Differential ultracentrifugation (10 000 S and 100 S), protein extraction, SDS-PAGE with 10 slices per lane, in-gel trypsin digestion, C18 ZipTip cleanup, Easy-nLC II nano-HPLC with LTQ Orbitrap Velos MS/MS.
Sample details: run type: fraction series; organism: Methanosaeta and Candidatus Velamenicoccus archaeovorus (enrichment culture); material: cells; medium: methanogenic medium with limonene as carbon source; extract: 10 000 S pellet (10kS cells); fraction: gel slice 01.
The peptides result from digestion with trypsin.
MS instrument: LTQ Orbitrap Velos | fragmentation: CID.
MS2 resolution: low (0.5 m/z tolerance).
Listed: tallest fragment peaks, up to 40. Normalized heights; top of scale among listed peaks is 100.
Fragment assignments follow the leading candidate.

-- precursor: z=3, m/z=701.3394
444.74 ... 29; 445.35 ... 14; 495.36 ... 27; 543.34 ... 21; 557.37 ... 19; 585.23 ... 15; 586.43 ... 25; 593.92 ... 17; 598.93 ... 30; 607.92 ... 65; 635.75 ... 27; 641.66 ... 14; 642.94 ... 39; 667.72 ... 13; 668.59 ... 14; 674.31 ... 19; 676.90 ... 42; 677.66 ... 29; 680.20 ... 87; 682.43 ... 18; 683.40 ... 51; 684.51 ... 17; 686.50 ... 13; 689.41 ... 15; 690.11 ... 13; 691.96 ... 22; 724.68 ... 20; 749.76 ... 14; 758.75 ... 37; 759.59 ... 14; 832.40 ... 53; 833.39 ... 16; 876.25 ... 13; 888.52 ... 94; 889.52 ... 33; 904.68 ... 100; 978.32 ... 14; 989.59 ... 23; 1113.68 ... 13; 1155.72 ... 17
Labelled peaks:
- y16++, 904.68
- y8, 888.52
- b10++, 607.92
- y8 13C, 889.52
- b10-H2O++, 598.93
- y8++, 444.74
- y9++, 495.36
- y9, 989.59
- b9++, 557.37
- y17++ or b17++, 978.32
- b9, 1113.68
- y15++, 876.25
First choice: M[Oxidation]FGYQHYGITPDIMTLAK
Certainty: 0.90
Monoisotopic mass: 2101.0013 Da
Share of listed intensity explained: 40%
Bonds covered: 4 of 17
Order not fixed by the main ion series: M1-F2, Y4-I9, P11-K18